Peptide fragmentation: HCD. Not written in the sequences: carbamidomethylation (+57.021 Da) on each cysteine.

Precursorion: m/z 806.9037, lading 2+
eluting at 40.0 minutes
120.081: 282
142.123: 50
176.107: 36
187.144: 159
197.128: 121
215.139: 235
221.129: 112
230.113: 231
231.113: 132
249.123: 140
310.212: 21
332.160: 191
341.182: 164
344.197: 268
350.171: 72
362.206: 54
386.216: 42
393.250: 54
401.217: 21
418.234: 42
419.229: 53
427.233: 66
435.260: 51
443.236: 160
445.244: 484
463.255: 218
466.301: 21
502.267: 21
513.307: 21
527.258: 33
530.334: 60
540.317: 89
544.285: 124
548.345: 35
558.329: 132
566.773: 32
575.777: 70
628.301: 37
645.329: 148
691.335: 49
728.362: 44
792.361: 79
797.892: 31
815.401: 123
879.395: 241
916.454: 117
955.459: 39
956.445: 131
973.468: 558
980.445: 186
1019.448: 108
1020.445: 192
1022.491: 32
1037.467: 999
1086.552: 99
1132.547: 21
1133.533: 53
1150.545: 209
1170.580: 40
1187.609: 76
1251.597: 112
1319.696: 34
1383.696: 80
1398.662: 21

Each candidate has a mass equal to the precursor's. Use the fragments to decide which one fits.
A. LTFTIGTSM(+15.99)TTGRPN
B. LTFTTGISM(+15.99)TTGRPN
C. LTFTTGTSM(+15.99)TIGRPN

LTFTIGTSM(+15.99)TTGRPN, candidate A. Looking at matched b and y ions, we get 18 for A, 16 for B and 13 for C.

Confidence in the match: 99%
Explained peaks: 230.113 [y_2]; 386.216 [y_3]; 443.236 [y_4]; 544.285 [y_5]; 645.329 [y_6]; 792.361 [y_7]; 879.395 [y_8]; 980.445 [y_9]; 1037.467 [y_10]; 1150.545 [y_11]; 575.777 [y_11(2+)]; 1251.597 [y_12]; 1398.662 [y_13]; 215.139 [b_2]; 362.206 [b_3]; 463.255 [b_4]; 1170.580 [b_11]; 1383.696 [b_13]; 527.258 [y_5-NH3]; 628.301 [y_6-NH3]; 728.362 [y_7-CH4SO]; 815.401 [y_8-CH4SO]; 973.468 [y_10-CH4SO]; 1019.448 [y_10-H2O]; 1020.445 [y_10-NH3]; 1086.552 [y_11-CH4SO]; 1132.547 [y_11-H2O]; 1133.533 [y_11-NH3]; 566.773 [y_11-H2O(2+)]; 691.335 [y_13-NH3(2+)]; 197.128 [b_2-H2O]; 344.197 [b_3-H2O]; 445.244 [b_4-H2O]; 558.329 [b_5-H2O]; 1319.696 [b_13-CH4SO]; 187.144 [a_2]; 435.260 [a_4]; 797.892 [p-H2O(2+)]; 221.129 [int. TF-CO]; 231.113 [int. TF-H2O]; 249.123 [int. TF]; 332.160 [int. TFT-H2O]; 350.171 [int. TFT]; 419.229 [int. FTIG]; 120.081 [F immonium]